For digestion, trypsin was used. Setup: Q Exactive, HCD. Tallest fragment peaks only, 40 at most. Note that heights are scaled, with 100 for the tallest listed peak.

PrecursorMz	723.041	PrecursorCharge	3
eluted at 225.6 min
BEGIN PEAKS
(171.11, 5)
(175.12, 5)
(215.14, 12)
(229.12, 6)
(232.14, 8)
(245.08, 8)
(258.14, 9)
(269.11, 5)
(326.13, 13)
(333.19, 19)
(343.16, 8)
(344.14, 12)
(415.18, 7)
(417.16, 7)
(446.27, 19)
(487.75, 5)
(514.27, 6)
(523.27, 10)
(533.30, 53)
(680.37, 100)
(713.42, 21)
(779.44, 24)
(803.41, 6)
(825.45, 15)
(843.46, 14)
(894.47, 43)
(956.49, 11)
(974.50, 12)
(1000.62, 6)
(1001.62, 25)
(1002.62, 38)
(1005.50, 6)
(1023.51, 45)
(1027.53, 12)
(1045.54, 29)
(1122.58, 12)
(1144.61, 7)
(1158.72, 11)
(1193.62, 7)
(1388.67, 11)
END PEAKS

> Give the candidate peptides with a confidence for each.
EIDKPFLMAVEDVFSITGR
How sure: 0.99

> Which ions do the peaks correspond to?
175.12,y1
232.14,y2
333.19,y3
446.27,y4
533.30,y5
680.37,y6
779.44,y7
894.47,y8
1023.51,y9
1122.58,y10
1193.62,y11
843.46,b7
974.50,b8
487.75,b8++
1045.54,b9
523.27,b9++
1144.61,b10
1388.67,b12
1005.50,y9-H2O
825.45,b7-H2O
956.49,b8-H2O
1027.53,b9-H2O
514.27,b9-H2O++
215.14,a2
171.11,internal-AV
229.12,internal-ID
245.08,internal-ED
326.13,internal-VED-H2O
344.14,internal-VED
415.18,internal-AVED

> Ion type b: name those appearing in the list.
b7, b8, b9, b10 and b12.

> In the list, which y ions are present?
y1, y2, y3, y4, y5, y6, y7, y8, y9, y10 and y11.

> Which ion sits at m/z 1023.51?
m/z 1023.51 is y9: the last 9 residues (EDVFSITGR), charge 1+.

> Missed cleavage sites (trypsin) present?
Missed sites: 0.